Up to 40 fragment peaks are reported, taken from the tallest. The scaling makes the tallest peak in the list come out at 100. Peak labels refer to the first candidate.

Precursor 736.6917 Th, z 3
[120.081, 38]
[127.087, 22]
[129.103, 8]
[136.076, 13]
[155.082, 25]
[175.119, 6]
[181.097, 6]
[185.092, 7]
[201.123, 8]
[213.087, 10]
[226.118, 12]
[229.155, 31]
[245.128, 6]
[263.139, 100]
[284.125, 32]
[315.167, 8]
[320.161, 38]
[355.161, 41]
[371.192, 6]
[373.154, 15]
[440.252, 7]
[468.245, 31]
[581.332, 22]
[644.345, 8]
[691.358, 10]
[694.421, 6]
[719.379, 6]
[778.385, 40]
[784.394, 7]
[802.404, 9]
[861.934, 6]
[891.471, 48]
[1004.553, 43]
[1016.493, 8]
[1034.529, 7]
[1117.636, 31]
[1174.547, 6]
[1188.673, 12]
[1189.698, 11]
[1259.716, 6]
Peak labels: 263.139 y2, 320.161 y3, 1034.529 y10, 201.123 b2, 802.404 b8, 1174.547 b11, 245.128 y2-18, 371.192 b4-18, 784.394 b8-18, 226.118 internal AGP, 284.125 internal DAP, 315.167 internal SLN, 373.154 internal PQM(ox), 644.345 internal PTLFNA, 120.081 imm(F)
Best match: LSTSLNDAPQM(ox)PTLFNAAGPF
Chance of being right: 90%
Alternatives: none
Theoretical neutral mass: 2207.0569 Da | Explained intensity: 40% | Protein: DNA, SC012 (AO090012000708, Q2UC76) | Residues: 130-150

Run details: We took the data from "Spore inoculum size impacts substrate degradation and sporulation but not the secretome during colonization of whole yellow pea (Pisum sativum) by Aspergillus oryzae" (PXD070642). Organisms in this study: Lathyrus oleraceus and Aspergillus oryzae RIB40. Recorded for this sample: material: aqueous extract of colonized pea; time: 7 days; medium: whole yellow pea (solid-state fermentation). Enzymatic digestion was performed using trypsin. Analysis was carried out on Orbitrap Exploris 480.